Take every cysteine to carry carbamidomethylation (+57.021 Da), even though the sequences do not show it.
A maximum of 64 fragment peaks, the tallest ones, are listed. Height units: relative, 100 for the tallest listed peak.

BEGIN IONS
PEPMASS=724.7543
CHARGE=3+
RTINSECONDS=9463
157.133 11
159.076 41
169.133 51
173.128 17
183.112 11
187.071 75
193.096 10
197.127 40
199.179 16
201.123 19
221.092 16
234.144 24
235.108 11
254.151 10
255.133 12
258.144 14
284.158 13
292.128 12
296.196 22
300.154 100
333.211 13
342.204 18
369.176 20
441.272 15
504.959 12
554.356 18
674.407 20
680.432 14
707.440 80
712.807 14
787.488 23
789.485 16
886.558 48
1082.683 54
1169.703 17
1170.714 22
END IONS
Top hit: DALLSLGYAVSPVVLDLLVSK (probable)
Elemental formula: C101H170N22O30
Calculated mass: 2171.2453 Da
Mass error: -2.0 ppm
Backbone bonds with an ion: 9 of 20
Neutral mass: 2171.241 Da
Order not shown by the fragments: D1-A2, L4-V10, P12-V13, D16-L18, S20-K21
Peak annotations: 234.144 = y2 +SK; 333.211 = y3 +V; 674.407 = y6 +DLL; 787.488 = y7 +L; 886.558 = y8 +V; 1082.683 = y10 +PV; 1169.703 = y11 +S; 187.071 = b2 +DA; 300.154 = b3 +L; 159.076 = a2; 169.133 = PV-28 internal; 173.128 = LS-28 internal; 183.112 = LS-18 internal; 193.096 = GY-28 internal; 197.127 = PV internal; 201.123 = LS internal; 221.092 = GY internal; 235.108 = YA internal; 258.144 = SLG internal; 284.158 = VSP internal; 292.128 = GYA internal; 296.196 = PVV internal; 441.272 = VLDL internal; 1170.714 = y11 M+1

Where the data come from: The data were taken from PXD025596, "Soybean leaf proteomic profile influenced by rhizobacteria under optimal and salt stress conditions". Species sampled: Glycine max. Proteins were subjected to digestion with trypsin. These spectra were measured on Q Exactive HF.